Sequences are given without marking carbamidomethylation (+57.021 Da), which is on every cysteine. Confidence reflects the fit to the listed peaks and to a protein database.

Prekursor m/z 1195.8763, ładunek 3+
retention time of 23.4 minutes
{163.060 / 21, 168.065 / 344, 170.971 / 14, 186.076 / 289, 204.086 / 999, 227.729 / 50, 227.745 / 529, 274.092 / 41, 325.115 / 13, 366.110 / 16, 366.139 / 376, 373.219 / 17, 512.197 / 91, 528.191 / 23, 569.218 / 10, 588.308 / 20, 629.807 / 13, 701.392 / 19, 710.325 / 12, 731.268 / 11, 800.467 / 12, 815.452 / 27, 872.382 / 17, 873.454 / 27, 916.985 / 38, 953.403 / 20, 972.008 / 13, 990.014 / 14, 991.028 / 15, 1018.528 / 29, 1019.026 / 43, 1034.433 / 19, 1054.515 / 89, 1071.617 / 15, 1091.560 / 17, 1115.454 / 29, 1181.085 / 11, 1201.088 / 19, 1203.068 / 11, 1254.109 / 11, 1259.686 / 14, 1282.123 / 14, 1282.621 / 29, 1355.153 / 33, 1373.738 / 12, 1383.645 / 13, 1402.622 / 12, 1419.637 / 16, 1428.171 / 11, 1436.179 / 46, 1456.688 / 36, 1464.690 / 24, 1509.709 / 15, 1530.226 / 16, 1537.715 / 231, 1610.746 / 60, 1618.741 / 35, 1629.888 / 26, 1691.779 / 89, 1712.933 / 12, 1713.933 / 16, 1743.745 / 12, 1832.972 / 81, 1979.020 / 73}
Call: GKANSTGTLVITNPTR with an N-glycan of about 1956 Da, composition not settled
How sure: 0.90
Also possible: none in contention
Interpreted peaks: 204.086: HexNAc, 366.139: HexHexNAc, 168.065: HexNAc-2H2O, 186.076: HexNAc-H2O, 512.197: HexHexNAcFuc, 1832.972: Y1, 1979.020: Y1+Fuc, 1019.026: Y2^2 13C, 916.985: Y1^2, 1018.528: Y2^2, 815.452: Y0^2, 1629.888: Y0, 528.191: Hex2HexNAc, 588.308: y5, 701.392: y6, 373.219: y3, 1091.560: Y2+Fuc^2, 1071.617: y10, 990.014: Y1+Fuc^2, 1259.686: y12, 800.467: y7, 1373.738: y13

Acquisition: Digestion was done with trypsin. MS2 fragmentation method: HCD.